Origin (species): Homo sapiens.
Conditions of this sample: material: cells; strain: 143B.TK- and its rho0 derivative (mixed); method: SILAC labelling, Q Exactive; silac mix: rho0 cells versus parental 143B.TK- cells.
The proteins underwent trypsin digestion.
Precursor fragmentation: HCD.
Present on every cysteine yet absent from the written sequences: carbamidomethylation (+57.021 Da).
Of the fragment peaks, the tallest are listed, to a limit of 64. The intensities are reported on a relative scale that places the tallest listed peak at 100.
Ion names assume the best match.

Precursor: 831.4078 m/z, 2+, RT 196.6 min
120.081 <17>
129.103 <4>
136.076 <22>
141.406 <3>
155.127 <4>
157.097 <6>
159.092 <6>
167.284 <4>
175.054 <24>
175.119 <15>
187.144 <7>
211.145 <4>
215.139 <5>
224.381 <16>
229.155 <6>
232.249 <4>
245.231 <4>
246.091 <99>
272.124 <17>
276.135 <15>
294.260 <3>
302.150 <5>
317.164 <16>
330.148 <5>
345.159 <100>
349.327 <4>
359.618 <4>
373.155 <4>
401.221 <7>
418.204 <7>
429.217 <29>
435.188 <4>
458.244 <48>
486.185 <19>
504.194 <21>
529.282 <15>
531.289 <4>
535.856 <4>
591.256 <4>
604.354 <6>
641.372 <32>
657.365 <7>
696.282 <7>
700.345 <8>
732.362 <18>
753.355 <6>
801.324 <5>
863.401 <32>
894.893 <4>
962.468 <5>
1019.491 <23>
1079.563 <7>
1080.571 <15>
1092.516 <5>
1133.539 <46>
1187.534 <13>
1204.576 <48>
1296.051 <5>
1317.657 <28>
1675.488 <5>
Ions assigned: [(175.119, "y1"), (418.204, "y3"), (531.289, "y4"), (732.362, "y6"), (863.401, "y7"), (962.468, "y8"), (1019.491, "y9"), (1133.539, "y10"), (1204.576, "y11"), (1317.657, "y12"), (175.054, "b1"), (246.091, "b2"), (345.159, "b3"), (458.244, "b4"), (529.282, "b5"), (700.345, "b7"), (317.164, "a3"), (129.103, "int(GV-CO)"), (157.097, "int(GV)")]
Match: [+43.0058]-MAVLANGVMNSLQDR (secure, 99%)
Modifications: carbamylation on the N-terminus; Molecular formula: C67H116N22O23S2; Calculated mass: 1660.8025 Da; Mass error: -0.9 ppm; Backbone bonds with an ion: 12 of 14; Precursor neutral mass: 1660.801 Da; Order not shown by the fragments: N10-S11, Q13-D14